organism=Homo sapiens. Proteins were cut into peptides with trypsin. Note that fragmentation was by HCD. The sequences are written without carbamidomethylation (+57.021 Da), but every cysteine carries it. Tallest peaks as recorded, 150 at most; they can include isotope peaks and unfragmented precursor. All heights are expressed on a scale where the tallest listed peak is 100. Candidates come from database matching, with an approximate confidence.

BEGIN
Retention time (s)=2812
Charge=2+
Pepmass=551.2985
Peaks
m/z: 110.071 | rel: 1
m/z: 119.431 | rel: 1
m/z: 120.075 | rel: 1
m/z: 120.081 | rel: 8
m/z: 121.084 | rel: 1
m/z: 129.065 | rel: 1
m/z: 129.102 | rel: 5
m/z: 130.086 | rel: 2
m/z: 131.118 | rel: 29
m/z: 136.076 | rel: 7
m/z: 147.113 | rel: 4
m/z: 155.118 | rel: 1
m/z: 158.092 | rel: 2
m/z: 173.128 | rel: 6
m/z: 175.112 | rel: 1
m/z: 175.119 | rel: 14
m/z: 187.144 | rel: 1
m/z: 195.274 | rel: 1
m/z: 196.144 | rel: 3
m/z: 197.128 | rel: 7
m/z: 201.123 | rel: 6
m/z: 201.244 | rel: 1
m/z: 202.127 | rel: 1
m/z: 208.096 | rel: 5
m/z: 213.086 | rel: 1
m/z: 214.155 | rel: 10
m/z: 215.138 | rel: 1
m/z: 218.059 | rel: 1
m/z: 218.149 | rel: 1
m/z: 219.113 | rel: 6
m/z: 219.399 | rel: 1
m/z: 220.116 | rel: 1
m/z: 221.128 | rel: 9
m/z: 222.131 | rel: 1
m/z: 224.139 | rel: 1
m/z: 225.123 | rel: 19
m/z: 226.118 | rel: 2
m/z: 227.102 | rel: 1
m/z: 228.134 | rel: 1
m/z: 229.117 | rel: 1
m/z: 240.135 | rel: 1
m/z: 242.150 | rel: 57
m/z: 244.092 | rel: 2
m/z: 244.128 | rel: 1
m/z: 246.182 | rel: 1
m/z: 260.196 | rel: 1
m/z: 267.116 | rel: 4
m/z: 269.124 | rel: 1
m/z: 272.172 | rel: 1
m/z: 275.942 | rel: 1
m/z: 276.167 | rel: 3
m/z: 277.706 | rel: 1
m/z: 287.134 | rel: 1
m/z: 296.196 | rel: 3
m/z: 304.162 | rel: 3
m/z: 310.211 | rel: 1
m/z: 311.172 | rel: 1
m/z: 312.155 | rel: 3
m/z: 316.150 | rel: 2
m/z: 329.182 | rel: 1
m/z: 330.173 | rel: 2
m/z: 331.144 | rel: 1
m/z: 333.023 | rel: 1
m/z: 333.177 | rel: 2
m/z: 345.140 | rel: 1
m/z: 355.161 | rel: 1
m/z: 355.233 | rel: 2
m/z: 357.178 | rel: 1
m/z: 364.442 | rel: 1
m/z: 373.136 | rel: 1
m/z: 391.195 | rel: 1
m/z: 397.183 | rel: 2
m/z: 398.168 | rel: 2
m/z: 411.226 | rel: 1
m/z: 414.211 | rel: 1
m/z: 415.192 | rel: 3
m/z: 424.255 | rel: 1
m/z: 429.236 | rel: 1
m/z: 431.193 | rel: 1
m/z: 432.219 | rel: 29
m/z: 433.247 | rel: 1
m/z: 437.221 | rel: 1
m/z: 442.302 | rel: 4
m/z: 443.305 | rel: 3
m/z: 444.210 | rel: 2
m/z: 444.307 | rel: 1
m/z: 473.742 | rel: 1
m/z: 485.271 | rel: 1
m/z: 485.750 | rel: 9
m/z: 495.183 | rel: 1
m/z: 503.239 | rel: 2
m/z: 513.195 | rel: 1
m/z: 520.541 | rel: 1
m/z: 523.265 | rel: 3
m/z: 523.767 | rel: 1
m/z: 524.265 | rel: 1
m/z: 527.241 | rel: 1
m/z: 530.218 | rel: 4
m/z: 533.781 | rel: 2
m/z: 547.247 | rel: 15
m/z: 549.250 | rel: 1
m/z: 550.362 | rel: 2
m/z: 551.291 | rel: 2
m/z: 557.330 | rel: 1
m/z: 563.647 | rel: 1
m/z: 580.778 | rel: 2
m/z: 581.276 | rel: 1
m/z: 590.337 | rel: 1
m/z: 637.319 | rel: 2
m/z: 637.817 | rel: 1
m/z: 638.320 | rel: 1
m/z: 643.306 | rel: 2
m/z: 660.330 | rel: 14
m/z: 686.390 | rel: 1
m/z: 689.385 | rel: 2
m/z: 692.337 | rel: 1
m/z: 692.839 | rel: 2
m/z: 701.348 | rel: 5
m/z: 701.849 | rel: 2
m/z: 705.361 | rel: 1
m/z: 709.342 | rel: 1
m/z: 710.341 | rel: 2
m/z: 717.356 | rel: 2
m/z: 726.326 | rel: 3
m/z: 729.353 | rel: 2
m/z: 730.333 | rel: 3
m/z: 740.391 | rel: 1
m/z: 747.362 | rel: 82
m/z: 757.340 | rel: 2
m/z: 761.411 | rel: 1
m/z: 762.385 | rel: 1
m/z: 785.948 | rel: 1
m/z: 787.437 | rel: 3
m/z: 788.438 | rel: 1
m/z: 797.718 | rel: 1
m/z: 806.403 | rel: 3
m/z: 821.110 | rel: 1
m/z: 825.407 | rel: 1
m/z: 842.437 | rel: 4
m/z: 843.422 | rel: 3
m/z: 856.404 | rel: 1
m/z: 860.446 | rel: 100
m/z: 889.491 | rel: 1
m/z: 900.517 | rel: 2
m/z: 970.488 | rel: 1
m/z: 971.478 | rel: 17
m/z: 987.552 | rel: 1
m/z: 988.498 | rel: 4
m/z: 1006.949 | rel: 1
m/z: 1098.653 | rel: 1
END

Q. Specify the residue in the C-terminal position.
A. Arginine, written R.

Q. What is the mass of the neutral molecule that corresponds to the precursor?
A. (m/z − 1.00728) × 2 = 1100.582 Da.

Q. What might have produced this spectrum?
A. LQISLDQER (very high)

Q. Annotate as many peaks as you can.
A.
- y1-NH3, 158.092
- internal IS-CO, 173.128
- y1, 175.119
- internal IS, 201.123
- internal IS iso1, 202.127
- a2, 214.155
- b2-H2O, 224.139
- b2-NH3, 225.123
- internal LD, 229.117
- b2, 242.150
- internal DQ, 244.092
- y2-NH3, 287.134
- y2, 304.162
- internal QIS-H2O, 311.172
- internal SLD, 316.150
- internal QIS, 329.182
- b3, 355.233
- internal LDQ, 357.178
- internal DQE, 373.136
- y3-H2O, 414.211
- y3-NH3, 415.192
- b4-H2O, 424.255
- internal ISLD, 429.236
- y3, 432.219
- internal SLDQ, 444.210
- y8-H2O(2+), 485.750
- y4-NH3, 530.218
- y4, 547.247
- y5-NH3, 643.306
- y5, 660.330
- y6-H2O, 729.353
- y6-NH3, 730.333
- y6, 747.362
- y7-H2O, 842.437
- y7-NH3, 843.422
- y7, 860.446
- y8-H2O, 970.488
- y8-NH3, 971.478
- y8, 988.498

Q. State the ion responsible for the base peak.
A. The m/z 860.446 peak is y7, meaning the last 7 residues (ISLDQER), charge 1+.

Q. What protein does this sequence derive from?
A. Cytoplasmic dynein 2 heavy chain 1 (DYNC2H1, Q8NCM8), residues 3481 to 3489.